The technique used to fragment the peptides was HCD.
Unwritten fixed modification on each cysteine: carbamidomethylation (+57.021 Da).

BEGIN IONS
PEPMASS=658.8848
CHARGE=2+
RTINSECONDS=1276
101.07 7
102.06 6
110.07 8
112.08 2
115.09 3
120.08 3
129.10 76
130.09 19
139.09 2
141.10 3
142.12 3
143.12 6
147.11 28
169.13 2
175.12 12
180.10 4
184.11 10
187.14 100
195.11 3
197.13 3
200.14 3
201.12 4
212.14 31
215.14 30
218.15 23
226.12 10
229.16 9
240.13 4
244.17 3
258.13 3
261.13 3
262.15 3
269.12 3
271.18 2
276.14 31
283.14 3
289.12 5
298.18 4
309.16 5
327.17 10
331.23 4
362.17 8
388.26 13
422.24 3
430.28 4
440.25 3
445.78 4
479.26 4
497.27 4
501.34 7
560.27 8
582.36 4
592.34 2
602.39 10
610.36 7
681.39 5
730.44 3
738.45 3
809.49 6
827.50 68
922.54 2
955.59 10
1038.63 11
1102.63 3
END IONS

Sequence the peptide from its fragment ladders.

At charge 2+, a precursor m/z of 658.8848 gives a neutral mass of 1315.755 Da.

y-ion series, C-terminus onward, starting at 19.018 (water plus a proton):
y1 147.11: +128.09 = K
y2 218.15: +71.04 = A
y3 331.23: +113.08 = L/I
y4 388.26: +57.03 = G
y5 501.34: +113.08 = L/I
y6 602.39: +101.05 = T
y7 730.44: +128.05 = Q
y8 827.50: +97.06 = P
y9 955.59: +128.09 = K
y10 1102.63: +147.04 = M(+15.99)
Spacing between the final y ion and MH+: 214.13 = a gap that could be L/I + T

The b-ion series, read from the N-terminus, with a start of 1.007 (one proton):
b2 215.14: +214.13 = a gap that could be L/I + T
b3 362.17: +147.03 = M(+15.99)

Reading, N- to C-terminus: {214.13}M(+15.99)KPQTLGLAK (unresolved stretches are given as masses). I and L are not distinguished.

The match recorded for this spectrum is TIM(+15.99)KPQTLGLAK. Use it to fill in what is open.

Gap 214.13 -> TI (214.132)
Peptide mass: 1315.753 Da (calculated).

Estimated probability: 0.99
Marked peaks:
147.11  y1 +K
218.15  y2 +A
331.23  y3 +L
388.26  y4 +G
501.34  y5 +L
602.39  y6 +T
730.44  y7 +Q
827.50  y8 +P
955.59  y9 +K
1102.63  y10 +M(+15.99)
215.14  b2 +TI
362.17  b3 +M(+15.99)
129.10  y1-H2O
130.09  y1-NH3
200.14  y2-H2O
201.12  y2-NH3
809.49  y8-H2O
1038.63  y10-CH4SO
197.13  b2-H2O
298.18  b3-CH4SO
922.54  b9-CH4SO
187.14  a2
226.12  internal PQ
261.13  internal IM(+15.99)
276.14  internal M(+15.99)K
309.16  internal PQT-H2O
327.17  internal PQT
440.25  internal PQTL
497.27  internal PQTLG
610.36  internal PQTLGL
101.07  Imm-Q